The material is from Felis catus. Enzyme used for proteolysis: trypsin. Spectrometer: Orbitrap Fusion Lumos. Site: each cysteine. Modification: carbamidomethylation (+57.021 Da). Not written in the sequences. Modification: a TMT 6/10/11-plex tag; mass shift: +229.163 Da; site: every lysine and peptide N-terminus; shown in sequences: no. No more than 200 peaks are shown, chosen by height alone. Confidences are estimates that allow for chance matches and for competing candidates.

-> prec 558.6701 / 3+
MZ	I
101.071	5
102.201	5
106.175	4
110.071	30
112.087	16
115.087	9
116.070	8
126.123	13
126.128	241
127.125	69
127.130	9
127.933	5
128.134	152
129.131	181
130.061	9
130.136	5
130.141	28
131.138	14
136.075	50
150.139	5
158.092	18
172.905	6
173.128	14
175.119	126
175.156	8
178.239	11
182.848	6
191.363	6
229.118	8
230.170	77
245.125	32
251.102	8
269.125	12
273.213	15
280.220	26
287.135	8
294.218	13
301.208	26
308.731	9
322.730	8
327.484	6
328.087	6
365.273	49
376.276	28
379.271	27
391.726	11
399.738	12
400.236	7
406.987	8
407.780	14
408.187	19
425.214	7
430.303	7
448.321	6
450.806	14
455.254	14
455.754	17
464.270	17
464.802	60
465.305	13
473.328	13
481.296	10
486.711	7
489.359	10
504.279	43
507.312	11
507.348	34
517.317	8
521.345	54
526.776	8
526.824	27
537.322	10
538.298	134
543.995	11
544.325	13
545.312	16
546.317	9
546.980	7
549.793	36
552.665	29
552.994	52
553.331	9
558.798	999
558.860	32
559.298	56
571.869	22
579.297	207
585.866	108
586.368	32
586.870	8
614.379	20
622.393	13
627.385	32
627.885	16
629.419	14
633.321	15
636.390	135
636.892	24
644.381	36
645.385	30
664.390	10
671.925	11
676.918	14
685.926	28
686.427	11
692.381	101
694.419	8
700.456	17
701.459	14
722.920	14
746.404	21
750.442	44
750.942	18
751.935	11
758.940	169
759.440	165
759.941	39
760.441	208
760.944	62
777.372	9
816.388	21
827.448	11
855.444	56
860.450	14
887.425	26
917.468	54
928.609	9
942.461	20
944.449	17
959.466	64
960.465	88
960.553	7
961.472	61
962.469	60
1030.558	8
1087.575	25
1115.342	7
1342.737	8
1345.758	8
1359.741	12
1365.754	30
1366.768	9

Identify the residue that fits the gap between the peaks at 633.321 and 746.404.
The peaks are 113.083 apart, matching leucine or isoleucine (L/I) with residue mass 113.084.

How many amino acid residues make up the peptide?
11 residues long.

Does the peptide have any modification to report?
No reportable modification.

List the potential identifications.
KGIGNLETVER (0.99)

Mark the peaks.
112.09  imm R-NH3
126.12  reporter ion
126.13  reporter ion
127.13  reporter ion
127.13  reporter ion
128.13  reporter ion
129.13  reporter ion
130.14  reporter ion
130.14  reporter ion
131.14  reporter ion
158.09  y1-NH3
175.12  y1
230.17  intact tag
287.14  y2-NH3
294.22  b1++
322.73  b2++
379.27  b3++
407.78  b4++
464.80  b5++
465.31  b5++ isotope
504.28  y4
521.35  b6++
552.67  p-H2O+++
552.99  p-NH3+++
553.33  p-NH3+++ isotope
585.87  b7++
586.37  b7++ isotope
586.87  b7++ 2nd isotope
627.39  b8-H2O++
627.89  b8-H2O++ isotope
633.32  y5
636.39  b8++
636.89  b8++ isotope
676.92  b9-H2O++
685.93  b9++
686.43  b9++ isotope
746.40  y6
750.44  b10++
750.94  b10++ isotope
860.45  y7
917.47  y8
1030.56  y9
1087.58  y10